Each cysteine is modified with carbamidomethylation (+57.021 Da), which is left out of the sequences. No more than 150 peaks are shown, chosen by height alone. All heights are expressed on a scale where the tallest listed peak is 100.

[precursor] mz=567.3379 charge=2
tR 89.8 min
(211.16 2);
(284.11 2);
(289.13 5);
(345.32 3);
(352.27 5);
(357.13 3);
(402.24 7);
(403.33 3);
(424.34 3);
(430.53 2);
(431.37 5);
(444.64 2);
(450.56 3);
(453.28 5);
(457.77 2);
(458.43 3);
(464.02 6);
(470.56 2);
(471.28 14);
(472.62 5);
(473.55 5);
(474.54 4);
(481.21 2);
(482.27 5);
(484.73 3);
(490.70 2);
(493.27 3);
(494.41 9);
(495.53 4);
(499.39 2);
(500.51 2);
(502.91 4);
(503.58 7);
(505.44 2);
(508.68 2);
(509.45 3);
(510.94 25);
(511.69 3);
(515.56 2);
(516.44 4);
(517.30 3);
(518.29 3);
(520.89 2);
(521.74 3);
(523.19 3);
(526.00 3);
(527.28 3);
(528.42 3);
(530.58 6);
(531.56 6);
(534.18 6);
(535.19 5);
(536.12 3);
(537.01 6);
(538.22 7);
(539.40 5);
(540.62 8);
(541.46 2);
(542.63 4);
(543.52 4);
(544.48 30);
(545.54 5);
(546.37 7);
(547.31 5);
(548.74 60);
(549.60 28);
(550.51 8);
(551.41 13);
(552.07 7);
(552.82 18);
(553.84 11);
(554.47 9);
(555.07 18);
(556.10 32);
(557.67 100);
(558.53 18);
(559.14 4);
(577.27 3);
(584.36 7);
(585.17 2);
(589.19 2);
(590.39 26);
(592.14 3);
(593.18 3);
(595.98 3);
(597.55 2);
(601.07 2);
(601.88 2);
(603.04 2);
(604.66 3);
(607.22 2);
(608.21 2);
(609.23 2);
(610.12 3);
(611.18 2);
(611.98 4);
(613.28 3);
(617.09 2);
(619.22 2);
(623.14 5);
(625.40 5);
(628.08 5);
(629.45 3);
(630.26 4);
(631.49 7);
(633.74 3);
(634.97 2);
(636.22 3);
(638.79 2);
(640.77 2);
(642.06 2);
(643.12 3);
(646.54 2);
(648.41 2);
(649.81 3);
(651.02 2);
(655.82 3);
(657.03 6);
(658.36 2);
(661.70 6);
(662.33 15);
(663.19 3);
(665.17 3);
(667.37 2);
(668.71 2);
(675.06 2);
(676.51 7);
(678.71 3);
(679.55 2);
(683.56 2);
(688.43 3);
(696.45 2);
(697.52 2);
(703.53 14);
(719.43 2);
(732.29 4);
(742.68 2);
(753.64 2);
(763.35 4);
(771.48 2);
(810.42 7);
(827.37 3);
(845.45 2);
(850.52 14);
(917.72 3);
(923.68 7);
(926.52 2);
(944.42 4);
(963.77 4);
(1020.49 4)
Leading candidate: GILFLSTINR, probability 99%
Modifications: none; Explained intensity: 12%; Bonds covered: 5 of 9; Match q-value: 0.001; Protein: Ubiquinone biosynthesis O-methyltransferase, mitochondrial (COQ3, P27680); Position in protein: 221-230; Precursor neutral mass: 1132.661 Da; Order taken from the database: G1-L3, I8-R10
Matched peaks:
- 402.24: y3 +INR
- 590.39: y5 +ST
- 703.53: y6 +L
- 850.52: y7 +F
- 431.37: b4
- 544.48: b5 +L
- 631.49: b6 +S
- 545.54: b5 isotope

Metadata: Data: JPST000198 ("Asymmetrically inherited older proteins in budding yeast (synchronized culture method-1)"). Organism: Saccharomyces cerevisiae. Recorded for this sample: material: mother cells; treatment: alpha-factor synchronization; time: one cell cycle after G1 release; fraction: fraction 23. Proteolysis: trypsin. Measurements were performed with LTQ Orbitrap as the instrument. Fragments were measured at unit resolution, so match them within 0.5 m/z.